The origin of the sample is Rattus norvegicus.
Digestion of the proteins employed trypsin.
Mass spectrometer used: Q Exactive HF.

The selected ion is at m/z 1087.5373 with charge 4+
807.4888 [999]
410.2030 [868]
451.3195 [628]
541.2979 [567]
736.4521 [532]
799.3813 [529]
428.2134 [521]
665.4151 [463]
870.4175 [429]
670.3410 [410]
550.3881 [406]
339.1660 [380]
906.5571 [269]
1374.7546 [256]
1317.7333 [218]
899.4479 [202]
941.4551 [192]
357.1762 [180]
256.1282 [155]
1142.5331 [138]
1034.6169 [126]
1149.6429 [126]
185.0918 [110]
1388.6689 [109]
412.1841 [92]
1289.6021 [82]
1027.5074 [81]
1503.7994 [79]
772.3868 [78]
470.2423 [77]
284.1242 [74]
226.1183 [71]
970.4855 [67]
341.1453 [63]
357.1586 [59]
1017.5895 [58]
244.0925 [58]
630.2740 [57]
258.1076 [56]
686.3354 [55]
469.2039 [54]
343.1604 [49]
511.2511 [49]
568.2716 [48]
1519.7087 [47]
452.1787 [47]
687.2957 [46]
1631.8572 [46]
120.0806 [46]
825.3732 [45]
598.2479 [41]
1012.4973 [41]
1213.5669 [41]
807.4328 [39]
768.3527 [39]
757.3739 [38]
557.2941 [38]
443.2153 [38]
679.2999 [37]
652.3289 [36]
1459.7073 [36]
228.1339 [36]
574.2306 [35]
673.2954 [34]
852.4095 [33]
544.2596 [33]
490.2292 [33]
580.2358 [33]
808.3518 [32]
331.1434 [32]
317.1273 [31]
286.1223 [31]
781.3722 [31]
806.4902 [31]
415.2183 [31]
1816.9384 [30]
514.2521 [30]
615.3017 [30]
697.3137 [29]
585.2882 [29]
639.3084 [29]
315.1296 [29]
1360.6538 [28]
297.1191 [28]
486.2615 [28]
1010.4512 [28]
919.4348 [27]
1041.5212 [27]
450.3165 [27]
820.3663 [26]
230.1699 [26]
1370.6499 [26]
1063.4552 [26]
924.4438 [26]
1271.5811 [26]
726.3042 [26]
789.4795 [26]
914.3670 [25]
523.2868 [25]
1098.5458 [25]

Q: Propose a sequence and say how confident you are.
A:
1) (+42.01)-AAATALEEAAAPMGALC(+57.02)GLVQDFVMGQQEGPADQVAADVK(+304.21) [confident]

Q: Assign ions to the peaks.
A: 451.3195 (y1 +K(+304.21)), 550.3881 (y2 +V), 665.4151 (y3 +D), 736.4521 (y4 +A), 807.4888 (y5 +A), 906.5571 (y6 +V), 1034.6169 (y7 +Q), 1149.6429 (y8 +D), 1317.7333 (y10 +PA), 1374.7546 (y11 +G), 1503.7994 (y12 +E), 1631.8572 (y13 +Q), 1816.9384 (y15 +GQ), 1041.5212 (y38^4), 185.0918 (b2 +(+42.01)-AA), 256.1282 (b3 +A), 357.1762 (b4 +T), 428.2134 (b5 +A), 541.2979 (b6 +L), 670.3410 (b7 +E), 799.3813 (b8 +E), 870.4175 (b9 +A), 941.4551 (b10 +A), 1012.4973 (b11 +A), 789.4795 (y5-H2O), 1017.5895 (y7-NH3), 807.4328 (y13-H2O^2), 339.1660 (b4-H2O), 410.2030 (b5-H2O), 523.2868 (b6-H2O), 652.3289 (b7-H2O), 781.3722 (b8-H2O), 852.4095 (b9-H2O), 228.1339 (a3), 226.1183 (internal-GPA), 244.0925 (internal-QD), 258.1076 (internal-QE), 284.1242 (internal-EGP), 286.1223 (internal-PMG), 297.1191 (internal-QEG-H2O), 315.1296 (internal-QEG), 317.1273 (internal-MGQ), 331.1434 (internal-LC(+57.02)G), 341.1453 (internal-GPAD), 343.1604 (internal-VQD), 357.1586 (internal-APMG), 412.1841 (internal-QEGP), 415.2183 (internal-TALE), 443.2153 (internal-ALEE), 470.2423 (internal-PMGAL), 490.2292 (internal-VQDF), 511.2511 (internal-PADQV), 630.2740 (internal-PMGALC(+57.02)), 120.0806 (imm. F)